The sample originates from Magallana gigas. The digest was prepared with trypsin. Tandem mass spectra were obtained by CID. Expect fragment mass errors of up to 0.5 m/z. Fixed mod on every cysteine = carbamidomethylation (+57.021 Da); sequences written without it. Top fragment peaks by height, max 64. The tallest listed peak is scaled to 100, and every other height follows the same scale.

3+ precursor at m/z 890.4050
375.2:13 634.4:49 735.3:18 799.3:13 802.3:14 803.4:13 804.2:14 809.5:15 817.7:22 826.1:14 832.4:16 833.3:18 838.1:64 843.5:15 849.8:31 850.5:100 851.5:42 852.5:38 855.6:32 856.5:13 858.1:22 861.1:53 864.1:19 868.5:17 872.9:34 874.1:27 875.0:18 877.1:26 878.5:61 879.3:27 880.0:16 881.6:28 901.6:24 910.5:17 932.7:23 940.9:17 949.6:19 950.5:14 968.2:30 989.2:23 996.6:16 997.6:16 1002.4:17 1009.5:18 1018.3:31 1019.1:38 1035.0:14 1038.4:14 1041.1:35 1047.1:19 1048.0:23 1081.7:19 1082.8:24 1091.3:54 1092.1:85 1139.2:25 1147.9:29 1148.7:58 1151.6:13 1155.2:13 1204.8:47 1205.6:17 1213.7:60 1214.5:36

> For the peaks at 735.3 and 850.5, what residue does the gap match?
The interval measures 115.2 and matches aspartate (D), residue mass 115.0.

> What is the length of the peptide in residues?
Length: 24 residues.

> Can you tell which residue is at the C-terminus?
Arginine (R)

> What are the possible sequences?
NEMLTSLQTHFTDDSVDTGSEVSR
Probability: 99%
Runners-up: none

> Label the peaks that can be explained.
634.4 → y6
735.3 → y7
850.5 → y8
949.6 → y9
1151.6 → y11
877.1 → y16^2
940.9 → y17^2
1041.1 → y19^2
1091.3 → y20^2
1213.7 → y22^2
375.2 → b3
861.1 → b15^2
910.5 → b16^2
968.2 → b17^2
1047.1 → b19^2
1155.2 → b21^2
1204.8 → b22^2
832.4 → y8-18
833.3 → y8-17
901.6 → b16-18^2
1009.5 → b18-18^2
1081.7 → b20-18^2
817.7 → b14^2 or y15-18^2
1018.3 → b18^2 or b9
851.5 → y8 13C
950.5 → y9 13C

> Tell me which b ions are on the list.
b3, b15, b16, b17, b19, b21 and b22.